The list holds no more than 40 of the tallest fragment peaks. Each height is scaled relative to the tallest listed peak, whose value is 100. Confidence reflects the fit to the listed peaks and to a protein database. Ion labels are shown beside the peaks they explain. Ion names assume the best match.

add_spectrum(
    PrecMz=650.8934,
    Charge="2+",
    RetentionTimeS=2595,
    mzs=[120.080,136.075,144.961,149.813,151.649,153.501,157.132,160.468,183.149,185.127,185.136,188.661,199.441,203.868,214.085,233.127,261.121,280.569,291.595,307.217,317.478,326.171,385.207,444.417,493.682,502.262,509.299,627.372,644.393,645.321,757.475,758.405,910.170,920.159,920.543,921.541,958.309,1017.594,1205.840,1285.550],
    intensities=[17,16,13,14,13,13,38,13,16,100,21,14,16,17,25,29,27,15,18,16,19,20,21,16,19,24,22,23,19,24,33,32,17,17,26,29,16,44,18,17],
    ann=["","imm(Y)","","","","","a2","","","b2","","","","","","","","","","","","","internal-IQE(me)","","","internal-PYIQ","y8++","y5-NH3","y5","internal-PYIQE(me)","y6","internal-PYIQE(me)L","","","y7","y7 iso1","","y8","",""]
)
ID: IAVPYIQE(me)LLK (0.85)
Molecular formula: C63H105N13O16
Calculated monoisotopic mass: 1299.7802 Da
Error: -6.1 ppm
Cleavages seen: 5 of 10
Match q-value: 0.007
From protein: DNA polymerase I (polA, A5FJH6)
Taxon: Flavobacterium johnsoniae
Observed mass: 1299.772 Da
Residues whose order the peaks leave open: I1-A2, Q7-K11

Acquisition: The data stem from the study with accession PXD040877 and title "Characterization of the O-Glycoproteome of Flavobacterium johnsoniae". The sample was obtained from Flavobacterium johnsoniae UW101. Conditions of this sample: strain: UW101; material: soluble fraction; extract: SDS-PAGE gel bands, trypsin digest. Peptides were produced with trypsin as the protease. Spectra were acquired on Orbitrap Fusion Lumos.